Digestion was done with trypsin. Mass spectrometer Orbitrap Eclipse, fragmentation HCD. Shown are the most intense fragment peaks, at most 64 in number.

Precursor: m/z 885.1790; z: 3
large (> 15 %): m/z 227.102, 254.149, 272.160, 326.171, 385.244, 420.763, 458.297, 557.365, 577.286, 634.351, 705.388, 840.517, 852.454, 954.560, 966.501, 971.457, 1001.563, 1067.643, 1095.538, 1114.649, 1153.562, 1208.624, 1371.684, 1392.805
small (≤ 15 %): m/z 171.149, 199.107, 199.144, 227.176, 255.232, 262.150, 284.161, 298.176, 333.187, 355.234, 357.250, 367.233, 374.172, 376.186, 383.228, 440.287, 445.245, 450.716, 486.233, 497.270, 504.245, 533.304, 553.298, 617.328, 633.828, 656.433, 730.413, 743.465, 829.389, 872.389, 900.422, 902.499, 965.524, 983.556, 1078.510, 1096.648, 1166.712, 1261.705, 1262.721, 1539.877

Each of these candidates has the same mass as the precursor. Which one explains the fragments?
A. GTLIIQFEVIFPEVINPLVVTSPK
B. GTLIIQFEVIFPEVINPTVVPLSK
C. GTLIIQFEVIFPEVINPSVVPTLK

C
The number of matched b and y ions is 14 for A, 14 for B and 16 for C.

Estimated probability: 0.99
Fragment ions: 199.107 = internal PT, 227.102 = internal PE, 227.176 = internal LI, 254.149 = b3-H2O, 272.160 = b3, 284.161 = internal PSV, 298.176 = internal VPT, 326.171 = internal PEV, 355.234 = internal IIQ, 357.250 = a4, 367.233 = b4-H2O, 374.172 = internal FPE, 376.186 = internal FEV, 383.228 = internal PSVV, 385.244 = b4, 420.763 = y8^2, 440.287 = y4-H2O, 458.297 = y4, 504.245 = internal QFEV, 553.298 = internal PEVIN, 557.365 = y5, 656.433 = y6, 743.465 = y7, 840.517 = y8, 902.499 = b8, 954.560 = y9, 983.556 = b9-H2O, 1001.563 = b9, 1067.643 = y10, 1096.648 = b10-H2O, 1114.649 = b10, 1166.712 = y11, 1392.805 = y13, 1539.877 = y14
Looks chimeric with: VVAGGGC[+57.0215]VEAALSIYLENFATSLASR, 3+, precursor 885.79. Ions: 199.144 = b2, 262.150 = y2, 333.187 = y3, 533.304 = y5, 634.351 = y6, 705.388 = y7, 829.389 = b9, 852.454 = y8, 900.422 = b10, 966.501 = y9, 971.457 = b11, 1095.538 = y10, 1208.624 = y11, 1371.684 = y12